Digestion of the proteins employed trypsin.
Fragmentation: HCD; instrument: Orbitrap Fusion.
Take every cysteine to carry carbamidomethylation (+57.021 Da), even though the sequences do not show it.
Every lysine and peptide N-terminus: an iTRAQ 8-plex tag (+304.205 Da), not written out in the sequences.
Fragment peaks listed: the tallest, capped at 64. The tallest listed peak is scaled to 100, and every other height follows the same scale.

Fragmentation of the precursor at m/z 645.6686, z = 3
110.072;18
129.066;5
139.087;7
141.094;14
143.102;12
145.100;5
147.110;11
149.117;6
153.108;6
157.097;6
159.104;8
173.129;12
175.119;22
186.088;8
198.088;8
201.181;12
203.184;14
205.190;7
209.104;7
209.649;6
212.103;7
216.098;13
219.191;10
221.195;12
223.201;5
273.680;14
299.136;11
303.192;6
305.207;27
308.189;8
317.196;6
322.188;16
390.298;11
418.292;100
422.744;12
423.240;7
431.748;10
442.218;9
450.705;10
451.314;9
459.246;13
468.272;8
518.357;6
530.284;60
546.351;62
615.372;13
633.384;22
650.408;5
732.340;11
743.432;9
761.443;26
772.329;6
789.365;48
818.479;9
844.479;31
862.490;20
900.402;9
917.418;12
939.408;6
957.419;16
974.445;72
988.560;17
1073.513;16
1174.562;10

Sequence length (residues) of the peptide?
Peptide length = 15 residues.

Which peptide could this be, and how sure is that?
- IQSQTVGQGSDAHFR, probability 99%

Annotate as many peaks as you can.
175.119 y1 +R
322.188 y2 +F
459.246 y3 +H
530.284 y4 +A
732.340 y6 +SD
789.365 y7 +G
917.418 y8 +Q
974.445 y9 +G
1073.513 y10 +V
1174.562 y11 +T
418.292 b1 +I
546.351 b2 +Q
633.384 b3 +S
761.443 b4 +Q
862.490 b5 +T
442.218 y3-NH3
772.329 y7-NH3
900.402 y8-NH3
450.705 y8-NH3++
957.419 y9-NH3
615.372 b3-H2O
743.432 b4-H2O
844.479 b5-H2O
390.298 a1
518.357 a2
157.097 int(VG)
186.088 int(GQ)
198.088 int(QS-H2O)
209.104 int(AH)
216.098 int(QS)
110.072 immonium H

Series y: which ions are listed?
y1, y2, y3, y4, y6, y7, y8, y9, y10 and y11.